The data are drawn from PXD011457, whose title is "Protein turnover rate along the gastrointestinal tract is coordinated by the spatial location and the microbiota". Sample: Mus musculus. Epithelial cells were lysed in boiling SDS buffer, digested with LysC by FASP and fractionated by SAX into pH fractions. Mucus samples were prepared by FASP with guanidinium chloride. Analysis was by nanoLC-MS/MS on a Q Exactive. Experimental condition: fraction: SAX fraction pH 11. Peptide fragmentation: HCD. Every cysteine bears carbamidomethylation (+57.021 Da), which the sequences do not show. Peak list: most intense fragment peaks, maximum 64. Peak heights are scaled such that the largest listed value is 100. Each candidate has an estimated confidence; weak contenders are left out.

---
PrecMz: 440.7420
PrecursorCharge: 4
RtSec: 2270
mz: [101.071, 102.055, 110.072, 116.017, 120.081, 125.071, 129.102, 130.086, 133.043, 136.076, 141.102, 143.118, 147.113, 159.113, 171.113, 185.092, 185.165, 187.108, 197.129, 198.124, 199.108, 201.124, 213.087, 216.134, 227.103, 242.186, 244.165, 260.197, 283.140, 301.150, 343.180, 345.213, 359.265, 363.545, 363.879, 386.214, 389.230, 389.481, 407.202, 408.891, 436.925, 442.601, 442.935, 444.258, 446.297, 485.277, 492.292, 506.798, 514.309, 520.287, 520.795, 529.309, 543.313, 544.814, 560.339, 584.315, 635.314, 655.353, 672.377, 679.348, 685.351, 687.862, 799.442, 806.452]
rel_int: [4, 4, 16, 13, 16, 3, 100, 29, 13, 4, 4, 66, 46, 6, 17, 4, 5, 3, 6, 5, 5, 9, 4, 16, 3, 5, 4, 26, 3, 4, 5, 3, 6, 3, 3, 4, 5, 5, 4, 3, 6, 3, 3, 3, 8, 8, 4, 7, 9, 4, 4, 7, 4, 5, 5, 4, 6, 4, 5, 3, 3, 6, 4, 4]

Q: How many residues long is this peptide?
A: Peptide length = 16 residues.

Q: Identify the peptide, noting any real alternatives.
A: GLSKIERANACNSVIK
Conf.: firm

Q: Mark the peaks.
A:
102.06  imm(E)
129.10  y1-H2O
130.09  y1-NH3
133.04  imm(C(cam))
143.12  a2
147.11  y1
171.11  b2
242.19  y2-H2O
260.20  y2
283.14  internal NSV-H2O
301.15  internal NSV
359.27  y3
446.30  y4
485.28  b9^2+
520.80  b10^2+
543.31  y5-NH3
560.34  y5
679.35  y12-NH3^2+
687.86  y12^2+

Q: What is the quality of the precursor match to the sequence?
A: Calculated m/z 440.7425 implies an error of -1.2 ppm.